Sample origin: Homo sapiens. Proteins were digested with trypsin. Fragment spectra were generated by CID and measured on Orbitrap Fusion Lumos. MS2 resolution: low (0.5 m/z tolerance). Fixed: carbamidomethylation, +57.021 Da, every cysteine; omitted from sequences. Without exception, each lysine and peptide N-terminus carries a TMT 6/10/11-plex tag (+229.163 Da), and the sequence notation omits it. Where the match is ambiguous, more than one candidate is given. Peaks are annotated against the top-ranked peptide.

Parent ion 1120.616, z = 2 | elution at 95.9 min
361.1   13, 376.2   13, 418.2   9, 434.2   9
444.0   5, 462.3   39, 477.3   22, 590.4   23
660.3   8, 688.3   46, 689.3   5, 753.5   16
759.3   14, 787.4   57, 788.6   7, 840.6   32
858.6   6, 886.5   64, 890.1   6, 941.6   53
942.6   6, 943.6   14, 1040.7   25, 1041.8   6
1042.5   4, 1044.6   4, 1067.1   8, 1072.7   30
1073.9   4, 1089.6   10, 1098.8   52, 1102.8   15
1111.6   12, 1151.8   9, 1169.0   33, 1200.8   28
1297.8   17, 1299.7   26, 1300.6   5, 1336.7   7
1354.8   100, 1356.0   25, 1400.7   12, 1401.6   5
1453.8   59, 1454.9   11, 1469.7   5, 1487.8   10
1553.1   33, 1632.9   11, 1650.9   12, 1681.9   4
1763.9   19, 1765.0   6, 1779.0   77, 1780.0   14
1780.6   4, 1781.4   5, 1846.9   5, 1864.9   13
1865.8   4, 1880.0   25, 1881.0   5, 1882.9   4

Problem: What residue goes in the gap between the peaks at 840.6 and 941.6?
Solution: They sit 101.0 apart, and that matches threonine (T) (residue mass 101.0).

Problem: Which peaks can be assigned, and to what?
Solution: {"b1+": 361.1, "y1+": 376.2, "a2+": 434.2, "b2+": 462.3, "y2+": 477.3, "y3+": 590.4, "a4+": 660.3, "b4+": 688.3, "b4+ isotope": 689.3, "y4+": 753.5, "a5+": 759.3, "b5+": 787.4, "b5+ isotope": 788.6, "y5+": 840.6, "a6+": 858.6, "b6+": 886.5, "y14++": 890.1, "y6+": 941.6, "y6+ isotope": 942.6, "b7+": 943.6, "y7+": 1040.7, "y7+ isotope": 1041.8, "a8+": 1044.6, "b8+": 1072.7, "prec-H2O++": 1111.6, "b9+": 1200.8, "y9+": 1297.8, "b10+": 1299.7, "b10+ isotope": 1300.6, "y10-H2O+": 1336.7, "y10+": 1354.8, "b11+": 1400.7, "b11+ isotope": 1401.6, "y11+": 1453.8, "y11+ isotope": 1454.9, "b12-H2O+": 1469.7, "b12+": 1487.8, "y12+": 1553.1, "b13-H2O+": 1632.9, "b13+": 1650.9, "y13+": 1681.9, "b14+": 1763.9, "b14+ isotope": 1765.0, "y14+": 1779.0, "y14+ isotope": 1780.0, "b15-H2O+": 1846.9, "b15+": 1864.9, "b15+ isotope": 1865.8, "y15+": 1880.0, "y15+ isotope": 1881.0}

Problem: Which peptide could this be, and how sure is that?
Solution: MTPEVVGEQVTSYLTK, confident, 99%